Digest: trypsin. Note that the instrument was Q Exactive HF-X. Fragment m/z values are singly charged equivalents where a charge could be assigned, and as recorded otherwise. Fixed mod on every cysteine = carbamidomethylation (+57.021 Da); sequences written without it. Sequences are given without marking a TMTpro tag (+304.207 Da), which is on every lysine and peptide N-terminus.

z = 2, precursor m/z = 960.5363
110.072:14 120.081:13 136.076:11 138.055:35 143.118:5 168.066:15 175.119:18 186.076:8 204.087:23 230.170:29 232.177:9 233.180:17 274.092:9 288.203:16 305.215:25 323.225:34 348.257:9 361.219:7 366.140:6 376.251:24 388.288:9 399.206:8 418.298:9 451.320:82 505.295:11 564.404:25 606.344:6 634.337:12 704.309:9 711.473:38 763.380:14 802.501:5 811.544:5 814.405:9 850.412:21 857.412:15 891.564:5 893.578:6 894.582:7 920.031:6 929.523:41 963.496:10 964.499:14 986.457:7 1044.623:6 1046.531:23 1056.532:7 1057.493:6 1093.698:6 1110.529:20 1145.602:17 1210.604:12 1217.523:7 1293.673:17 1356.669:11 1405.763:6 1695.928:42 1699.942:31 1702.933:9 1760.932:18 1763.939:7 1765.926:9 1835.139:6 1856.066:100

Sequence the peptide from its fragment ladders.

Precursor neutral mass is 1919.058 Da (m/z 960.5363, charge state 2+).

y series | from C-terminus | start H2O + H+ (19.018):
y1 451.320: +432.302 = K(+304.21)
y2 564.404: +113.084 = L/I
y3 711.473: +147.069 = F
Step from the final y ion to the whole peptide (MH+): 1208.59 = residues left unassigned

Beginning at a proton (1.007), read the b ions from the N-terminus:
b1 376.251: +375.244 = A with the terminal +304.21
b2 505.295: +129.044 = E
b3 634.337: +129.042 = E
b4 763.380: +129.043 = E
b5 850.412: +87.032 = S
b6 963.496: +113.084 = L/I
b7 1110.529: +147.033 = M(+15.99)
b9 1356.669: +246.140 = a gap, perhaps F + V
Gap from the last b ion to MH+ - H2O: 545.39 = a gap, perhaps K(+304.21) + L/I

Joining the ladders at b 1110.529 and y 711.473: 99.07 = V

With a calculated mass of 1919.057 Da, AEEESLM[Oxidation]VFIK is the matched peptide. The ladders do not distinguish L from I.

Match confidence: very strong
Peaks accounted for:
immonium F 120.08
cleaved tag 305.22
a1 348.26
b1 376.25
y1 451.32
b2 505.30
y2 564.40
a3 606.34
b3 634.34
y3 711.47
b4 763.38
b5 850.41
y5-CH4SO 893.58
b6 963.50
b7-CH4SO 1046.53
y7-CH4SO 1093.70
b7 1110.53
b8-CH4SO 1145.60
b9 1356.67
b10-CH4SO 1405.76